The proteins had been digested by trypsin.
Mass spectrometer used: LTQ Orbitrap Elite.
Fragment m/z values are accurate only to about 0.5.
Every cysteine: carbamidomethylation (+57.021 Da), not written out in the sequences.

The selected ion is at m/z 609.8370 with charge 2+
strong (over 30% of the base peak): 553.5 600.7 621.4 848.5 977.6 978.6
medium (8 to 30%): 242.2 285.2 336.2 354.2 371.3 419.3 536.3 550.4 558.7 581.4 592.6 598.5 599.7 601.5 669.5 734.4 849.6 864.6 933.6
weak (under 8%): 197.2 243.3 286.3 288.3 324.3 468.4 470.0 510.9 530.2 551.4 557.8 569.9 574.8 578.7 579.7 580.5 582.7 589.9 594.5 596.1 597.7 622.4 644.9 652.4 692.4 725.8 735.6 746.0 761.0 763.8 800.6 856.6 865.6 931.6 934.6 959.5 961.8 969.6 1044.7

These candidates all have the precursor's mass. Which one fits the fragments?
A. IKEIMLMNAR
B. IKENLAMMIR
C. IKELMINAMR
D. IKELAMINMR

B, namely IKENLAMMIR.

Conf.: 0.99
Interpreted peaks: y(2) +IR 288.3, y(3) +M 419.3, y(4) +M 550.4, y(5) +A 621.4, y(6) +L 734.4, y(7) +N 848.5, y(8) +E 977.6, y(9)++ +K 553.5, b(2) +IK 242.2, b(3) +E 371.3, b(5) +NL 598.5, b(6) +A 669.5, b(7) +M 800.6, b(8) +M 931.6, b(9) +I 1044.7, y(8)-H2O 959.5, b(3)-NH3 354.2, b(4)-NH3 468.4, b(5)-H2O 580.5, b(5)-NH3 581.4, b(6)-NH3 652.4, parent-H2O++ 600.7, y(4) M+1 551.4, y(5) M+1 622.4, y(6) M+1 735.6, y(7) M+1 849.6, y(8) M+1 978.6